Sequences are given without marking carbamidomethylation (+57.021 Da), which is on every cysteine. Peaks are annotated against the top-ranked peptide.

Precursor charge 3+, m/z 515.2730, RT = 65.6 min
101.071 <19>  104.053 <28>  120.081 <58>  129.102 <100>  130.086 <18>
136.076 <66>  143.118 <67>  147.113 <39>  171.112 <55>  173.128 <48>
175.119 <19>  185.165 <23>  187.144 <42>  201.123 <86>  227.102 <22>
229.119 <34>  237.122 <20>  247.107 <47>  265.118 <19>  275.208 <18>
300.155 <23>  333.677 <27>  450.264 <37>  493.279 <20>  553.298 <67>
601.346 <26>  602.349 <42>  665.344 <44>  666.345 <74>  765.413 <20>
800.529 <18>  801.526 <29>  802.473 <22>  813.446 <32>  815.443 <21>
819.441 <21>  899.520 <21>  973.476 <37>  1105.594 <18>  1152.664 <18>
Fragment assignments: y1 +K 147.113 | y7 813.446 | y8 +C 973.476 | b2 +VT 201.123 | y1-H2O 129.102 | y1-NH3 130.086 | a2 173.128
What it could be:
- VTLGSICTSDLHIK (prob. 90%)
Mods: only the fixed ones | Explained intensity: 25% | Bonds covered: 4 of 13

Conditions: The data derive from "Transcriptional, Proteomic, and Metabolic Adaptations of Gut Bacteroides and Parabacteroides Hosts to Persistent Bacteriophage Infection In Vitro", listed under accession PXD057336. Digested with trypsin. Recorded with HCD fragmentation (instrument: Orbitrap Exploris 480).